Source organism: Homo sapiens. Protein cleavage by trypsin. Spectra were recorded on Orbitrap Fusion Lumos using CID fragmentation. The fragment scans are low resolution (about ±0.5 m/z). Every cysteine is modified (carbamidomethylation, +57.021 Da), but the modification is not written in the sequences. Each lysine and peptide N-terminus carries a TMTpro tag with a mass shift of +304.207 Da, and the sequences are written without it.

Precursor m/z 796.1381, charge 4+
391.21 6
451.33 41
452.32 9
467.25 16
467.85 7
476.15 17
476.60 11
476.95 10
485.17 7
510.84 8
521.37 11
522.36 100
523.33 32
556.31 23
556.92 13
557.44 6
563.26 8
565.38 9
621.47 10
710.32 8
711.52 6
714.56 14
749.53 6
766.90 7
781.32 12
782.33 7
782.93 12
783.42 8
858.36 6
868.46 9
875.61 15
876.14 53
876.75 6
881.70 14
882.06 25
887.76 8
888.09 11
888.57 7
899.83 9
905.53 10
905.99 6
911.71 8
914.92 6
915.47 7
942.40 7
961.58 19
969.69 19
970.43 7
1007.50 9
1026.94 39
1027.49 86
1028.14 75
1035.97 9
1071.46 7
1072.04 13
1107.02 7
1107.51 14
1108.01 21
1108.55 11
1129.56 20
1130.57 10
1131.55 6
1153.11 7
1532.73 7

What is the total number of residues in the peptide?
The peptide has 22 residues.

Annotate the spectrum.
522.36 → y2
1027.49 → y15++
451.33 → y1
523.33 → y2 isotope
1129.56 → b7
1107.51 → y16++
556.92 → y7++
781.32 → b4
521.37 → y6++
621.47 → y3
1130.57 → b7 isotope
905.53 → b13-H2O++
868.46 → b5
565.38 → b7++
452.32 → y1 isotope
710.32 → b3
563.26 → b2
782.33 → b4 isotope
1071.46 → b16++
858.36 → b12++
391.21 → b4++
749.53 → y4

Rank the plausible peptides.
EEFASTCPDDEEIELAYEQVAK - 0.99

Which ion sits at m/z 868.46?
m/z 868.46 is labelled b5, which refers to the first 5 residues (EEFAS), charge 1+.

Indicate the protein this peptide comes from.
Chloride intracellular channel protein 1 (CLIC1, O00299), residues 217 to 238.

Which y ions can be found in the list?
y1, y2, y3, y4, y6, y7, y15 and y16.